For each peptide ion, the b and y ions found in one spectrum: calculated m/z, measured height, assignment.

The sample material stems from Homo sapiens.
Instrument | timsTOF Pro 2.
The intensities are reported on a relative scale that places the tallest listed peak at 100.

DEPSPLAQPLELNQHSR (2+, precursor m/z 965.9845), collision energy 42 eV
641.311:21 [y5] | 754.395:100 [y6]
838.394:20 [b8] | 883.438:18 [y7]
1093.575:62 [y9] | 1177.573:35 [b11]
1221.633:35 [y10]

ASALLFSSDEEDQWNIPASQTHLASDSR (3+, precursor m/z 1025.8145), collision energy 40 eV
262.151:51 [y2] | 343.198:87 [b4]
456.282:64 [b5] | 464.210:48 [y4]
507.752:53 [y9^2+] | 535.247:42 [y5]
603.350:73 [b6] | 635.313:100 [y12^2+]
648.331:45 [y6] | 690.382:35 [b7]
691.855:52 [y13^2+] | 748.876:10 [y14^2+]
777.414:39 [b8] | 785.390:43 [y7]
841.916:42 [y15^2+] | 886.438:46 [y8]
892.441:42 [b9] | 1021.484:85 [b10]
1150.526:41 [b11] | 1193.531:44 [y21^2+]
1237.047:25 [y22^2+] | 1269.618:25 [y12]
1310.581:49 [y23^2+] | 1367.123:38 [y24^2+]
1393.612:23 [b13] | 1693.734:32 [b15]

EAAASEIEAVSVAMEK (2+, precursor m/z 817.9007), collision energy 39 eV
407.196:89 [y3] | 430.193:100 [b5]
478.233:81 [y4] | 559.236:99 [b6]
577.301:64 [y5] | 664.333:89 [y6]
763.402:83 [y7] | 801.362:40 [b8]
834.439:84 [y8] | 872.400:69 [b9]
963.482:84 [y9] | 1076.566:31 [y10]
1205.608:86 [y11] | 1359.646:62 [b14]

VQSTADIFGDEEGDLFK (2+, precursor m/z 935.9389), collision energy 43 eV
228.134:88 [b2] | 315.166:100 [b3]
407.265:55 [y3] | 416.214:51 [b4]
487.251:56 [b5] | 579.314:83 [y5]
602.278:93 [b6] | 715.362:73 [b7]
837.399:19 [y7] | 862.430:56 [b8]
919.452:43 [b9] | 952.426:57 [y8]
1009.447:58 [y9] | 1156.516:40 [y10]
1163.521:34 [b11] | 1269.600:33 [y11]
1384.627:36 [y12] | 1455.664:63 [y13]

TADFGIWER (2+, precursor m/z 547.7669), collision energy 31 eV
288.119:36 [b3] | 304.162:31 [y2]
490.241:10 [y3] | 492.209:29 [b5]
603.325:14 [y4] | 605.293:12 [b6]
660.346:100 [y5] | 807.415:36 [y6]
922.442:49 [y7] | 993.479:16 [y8]

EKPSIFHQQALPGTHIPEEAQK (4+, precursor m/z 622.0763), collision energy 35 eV
258.145:29 [b2] | 275.171:54 [y2]
346.208:36 [y3] | 475.251:37 [y4]
476.248:27 [y8^2+] | 555.283:29 [y10^2+]
555.314:21 [b5] | 603.809:24 [y11^2+]
640.343:36 [b11^2+] | 701.346:100 [y6]
702.382:21 [b6] | 814.430:40 [y7]
839.441:16 [b7] | 892.976:49 [b16^2+]
951.489:11 [y8] | 965.992:27 [y17^2+]
1022.534:28 [y18^2+]

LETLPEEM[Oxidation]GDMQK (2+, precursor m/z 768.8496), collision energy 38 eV
243.134:100 [b2] | 344.182:88 [b3]
457.266:65 [b4] | 725.296:86 [y6]
812.404:21 [b7] | 854.338:42 [y7]
983.381:43 [y8] | 1016.461:15 [b9]
1080.434:66 [y9] | 1193.518:26 [y10]

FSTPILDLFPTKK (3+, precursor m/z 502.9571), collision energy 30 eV
235.108:94 [b2] | 473.308:100 [y4]
546.292:68 [b5] | 620.377:73 [y5]
774.403:55 [b7] | 848.488:51 [y7]
961.572:37 [y8] | 1074.656:63 [y9]

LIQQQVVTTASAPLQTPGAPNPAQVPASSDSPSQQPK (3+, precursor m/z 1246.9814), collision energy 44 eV
244.166:100 [y2] | 355.234:53 [b3]
611.351:56 [b5] | 684.367:60 [y6]
710.420:50 [b6] | 771.400:54 [y7]
809.488:45 [b7] | 812.402:61 [y16^2+]
910.536:34 [b8] | 917.950:66 [y18^2+]
973.458:59 [y9] | 1030.506:5 [y21^2+]
1081.030:91 [y22^2+] | 1228.580:44 [y12]
1240.690:27 [b12] | 1327.649:24 [y13]
1465.728:41 [y30^2+]